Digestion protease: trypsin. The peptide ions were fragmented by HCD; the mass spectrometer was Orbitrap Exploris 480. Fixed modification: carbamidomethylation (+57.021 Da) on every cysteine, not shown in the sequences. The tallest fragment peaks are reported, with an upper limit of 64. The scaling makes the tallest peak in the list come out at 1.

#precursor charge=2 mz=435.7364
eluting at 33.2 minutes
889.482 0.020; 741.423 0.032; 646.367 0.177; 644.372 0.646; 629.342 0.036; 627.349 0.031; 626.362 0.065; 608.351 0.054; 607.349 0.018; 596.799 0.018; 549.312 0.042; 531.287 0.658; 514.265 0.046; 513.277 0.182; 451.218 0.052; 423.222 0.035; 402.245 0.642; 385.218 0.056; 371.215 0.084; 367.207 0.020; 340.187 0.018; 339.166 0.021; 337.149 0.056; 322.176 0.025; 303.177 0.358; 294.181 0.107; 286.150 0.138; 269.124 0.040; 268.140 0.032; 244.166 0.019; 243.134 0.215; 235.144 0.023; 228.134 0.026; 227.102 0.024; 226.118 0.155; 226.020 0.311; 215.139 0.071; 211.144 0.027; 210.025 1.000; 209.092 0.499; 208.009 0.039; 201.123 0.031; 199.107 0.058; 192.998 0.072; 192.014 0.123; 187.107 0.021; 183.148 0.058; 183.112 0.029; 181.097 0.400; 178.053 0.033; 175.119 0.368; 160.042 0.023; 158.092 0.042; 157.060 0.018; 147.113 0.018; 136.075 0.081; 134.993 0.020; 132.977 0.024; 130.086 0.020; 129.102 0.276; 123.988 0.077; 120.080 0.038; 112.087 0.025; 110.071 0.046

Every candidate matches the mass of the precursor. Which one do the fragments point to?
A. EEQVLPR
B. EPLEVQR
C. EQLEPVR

B
Series b and y, matched ions: 3 for A, 9 for B and 3 for C.

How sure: very strong
Fragment assignments: 175.119: y1+ +R, 303.177: y2+ +Q, 402.245: y3+ +V, 531.287: y4+ +E, 644.372: y5+ +L, 741.423: y6+ +P, 371.215: y6++, 227.102: b2+ +EP, 340.187: b3+ +L, 158.092: y1-NH3+, 286.150: y2-NH3+, 385.218: y3-NH3+, 513.277: y4-H2O+, 514.265: y4-NH3+, 626.362: y5-H2O+, 627.349: y5-NH3+, 209.092: b2-H2O+, 322.176: b3-H2O+, 451.218: b4-H2O+, 199.107: a2+, 183.148: PL-CO internal, 211.144: PL internal, 215.139: LE-CO internal, 228.134: VQ internal, 243.134: LE internal, 112.087: Imm-R-NH3